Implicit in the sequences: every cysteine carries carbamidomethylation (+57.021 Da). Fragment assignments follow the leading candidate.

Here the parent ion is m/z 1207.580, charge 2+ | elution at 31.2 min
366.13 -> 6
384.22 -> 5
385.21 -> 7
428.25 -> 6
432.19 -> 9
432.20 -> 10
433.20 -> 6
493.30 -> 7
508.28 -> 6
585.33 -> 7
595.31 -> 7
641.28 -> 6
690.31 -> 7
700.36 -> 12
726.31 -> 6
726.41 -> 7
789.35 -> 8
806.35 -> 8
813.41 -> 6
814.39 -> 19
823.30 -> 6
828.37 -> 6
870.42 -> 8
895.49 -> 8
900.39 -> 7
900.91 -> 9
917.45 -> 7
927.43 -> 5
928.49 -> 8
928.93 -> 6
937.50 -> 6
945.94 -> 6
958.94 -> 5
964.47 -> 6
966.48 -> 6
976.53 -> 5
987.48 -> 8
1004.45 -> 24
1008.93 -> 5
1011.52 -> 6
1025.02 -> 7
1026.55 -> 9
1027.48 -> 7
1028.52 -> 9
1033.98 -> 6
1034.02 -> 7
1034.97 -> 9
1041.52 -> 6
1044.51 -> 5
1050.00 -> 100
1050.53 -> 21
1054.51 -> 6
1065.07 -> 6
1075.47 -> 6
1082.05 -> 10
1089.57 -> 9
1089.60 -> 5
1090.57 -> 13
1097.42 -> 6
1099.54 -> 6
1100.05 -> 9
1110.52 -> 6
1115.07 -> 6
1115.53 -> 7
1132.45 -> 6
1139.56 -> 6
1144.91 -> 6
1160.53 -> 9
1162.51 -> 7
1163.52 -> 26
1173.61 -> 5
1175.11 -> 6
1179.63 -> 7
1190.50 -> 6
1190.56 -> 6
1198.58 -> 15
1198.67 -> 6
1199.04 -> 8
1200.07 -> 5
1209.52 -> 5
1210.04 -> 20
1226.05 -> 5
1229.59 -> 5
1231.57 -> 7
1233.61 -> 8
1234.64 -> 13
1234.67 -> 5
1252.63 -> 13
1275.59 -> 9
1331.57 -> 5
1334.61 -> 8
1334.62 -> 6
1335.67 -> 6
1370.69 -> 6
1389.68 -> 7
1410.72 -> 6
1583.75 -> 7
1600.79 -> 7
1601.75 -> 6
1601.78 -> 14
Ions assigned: 432.20: y3 +CPR; 789.35: y6 +LED; 1004.45: y8 +SQ; 1075.47: y9 +A; 1162.51: y10 +S; 1275.59: y11 +L; 1600.79: y14 +PDI; 1050.00: y19^2+; 1099.54: y20^2+ +V; 700.36: b7; 814.39: b8 +N; 1139.56: b11 +PDI; 1252.63: b12 +L; 1410.72: b14 +SA; 900.39: y7-NH3; 1370.69: y12-H2O; 1583.75: y14-NH3; 508.28: b5-H2O; 595.31: b6-H2O; 1234.64: b12-H2O; 1198.58: parent-H2O^2+; 1100.05: y20^2+ isotope
First choice: ESVPLSSNPDILSASQLEDCPR (probable, 90%)
Modified residues: only the fixed ones
Formula: C100H164N28O39S
Share of listed intensity explained: 35%
Backbone bonds with an ion: 10 of 21
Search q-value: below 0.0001
Observed mass: 2413.145 Da

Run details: Sample origin: Mus musculus. The sample: material: spleen macrophages; health: beta-thalassemia; genotype: Hbbth3/+ (heterozygous beta1/beta2 globin deletion). Proteolytic enzyme: trypsin. Instrument: timsTOF Pro 2.